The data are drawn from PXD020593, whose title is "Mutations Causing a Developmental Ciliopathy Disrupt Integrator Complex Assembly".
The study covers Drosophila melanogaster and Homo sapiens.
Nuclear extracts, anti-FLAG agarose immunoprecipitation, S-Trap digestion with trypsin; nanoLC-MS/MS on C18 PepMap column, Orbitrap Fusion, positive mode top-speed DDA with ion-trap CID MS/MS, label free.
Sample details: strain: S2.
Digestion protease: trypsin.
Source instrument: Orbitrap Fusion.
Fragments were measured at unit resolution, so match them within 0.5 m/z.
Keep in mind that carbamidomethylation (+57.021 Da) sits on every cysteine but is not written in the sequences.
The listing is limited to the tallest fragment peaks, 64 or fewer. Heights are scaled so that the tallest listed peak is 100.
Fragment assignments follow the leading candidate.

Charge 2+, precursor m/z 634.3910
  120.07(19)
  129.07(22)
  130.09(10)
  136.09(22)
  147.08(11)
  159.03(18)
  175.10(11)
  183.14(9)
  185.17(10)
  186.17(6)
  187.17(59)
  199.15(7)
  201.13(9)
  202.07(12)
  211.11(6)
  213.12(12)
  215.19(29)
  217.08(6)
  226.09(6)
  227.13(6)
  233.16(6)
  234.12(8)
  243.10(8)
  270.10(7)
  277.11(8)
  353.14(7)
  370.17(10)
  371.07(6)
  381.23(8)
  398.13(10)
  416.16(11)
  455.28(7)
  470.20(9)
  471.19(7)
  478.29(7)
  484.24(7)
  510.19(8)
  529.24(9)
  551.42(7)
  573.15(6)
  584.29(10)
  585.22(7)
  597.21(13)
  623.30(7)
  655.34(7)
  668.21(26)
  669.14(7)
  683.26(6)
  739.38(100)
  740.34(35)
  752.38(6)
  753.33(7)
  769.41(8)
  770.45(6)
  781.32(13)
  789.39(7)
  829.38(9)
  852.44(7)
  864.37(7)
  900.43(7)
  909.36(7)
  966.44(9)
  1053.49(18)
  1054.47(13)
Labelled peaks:
175.10  y1
187.17  a2
215.19  b2
270.10  y2-H2O
370.17  y6++
398.13  b4-H2O
416.16  b4 or y3
529.24  y4 or b5
584.29  y10++
739.38  y6
740.34  y6 M+1
966.44  y8
1053.49  y9
1054.47  y9 M+1
Candidate: TLSNIPLLQIR
ID confidence: 0.99
Formula: C57H102N16O16
Precursor mass error: +1.2 ppm
Share of listed intensity explained: 42%
Organism: Drosophila melanogaster